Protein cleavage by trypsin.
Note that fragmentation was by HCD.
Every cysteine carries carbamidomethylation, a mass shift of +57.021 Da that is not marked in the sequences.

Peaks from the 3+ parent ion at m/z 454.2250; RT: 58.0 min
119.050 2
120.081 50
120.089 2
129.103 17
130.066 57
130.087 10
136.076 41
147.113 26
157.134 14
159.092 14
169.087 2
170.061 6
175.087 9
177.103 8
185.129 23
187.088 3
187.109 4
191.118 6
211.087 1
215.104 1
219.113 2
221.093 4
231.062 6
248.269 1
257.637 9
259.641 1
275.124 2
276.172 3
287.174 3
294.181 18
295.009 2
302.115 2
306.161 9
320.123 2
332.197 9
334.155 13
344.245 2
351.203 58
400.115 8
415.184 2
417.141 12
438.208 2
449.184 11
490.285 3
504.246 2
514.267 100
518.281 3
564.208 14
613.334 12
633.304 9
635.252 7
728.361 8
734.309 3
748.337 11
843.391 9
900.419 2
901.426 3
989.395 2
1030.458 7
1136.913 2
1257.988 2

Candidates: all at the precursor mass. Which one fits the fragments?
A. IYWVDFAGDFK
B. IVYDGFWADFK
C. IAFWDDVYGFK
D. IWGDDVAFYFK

Candidate C. Counting the matched b and y ions gives 2 for A, 2 for B, 13 for C and 2 for D.

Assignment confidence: 99%
Interpreted peaks: 120.081: imm(F); 129.103: y1-H2O+; 130.087: y1-NH3+; 136.076: imm(Y); 147.113: y1+; 157.134: a2+; 159.092: imm(W); 185.129: b2+; 187.109: internal DV-CO; 191.118: internal AF-CO; 215.104: internal DV; 219.113: internal AF; 221.093: internal YG; 231.062: internal DD; 257.637: y4++; 276.172: y2-H2O+; 294.181: y2+; 302.115: internal WD; 306.161: internal FW-CO; 332.197: b3+; 334.155: internal FW; 351.203: y3+; 417.141: internal WDD; 449.184: internal FWD; 490.285: a4+; 514.267: y4+; 518.281: b4+; 564.208: internal FWDD; 613.334: y5+; 633.304: b5+; 728.361: y6+; 748.337: b6+; 843.391: y7+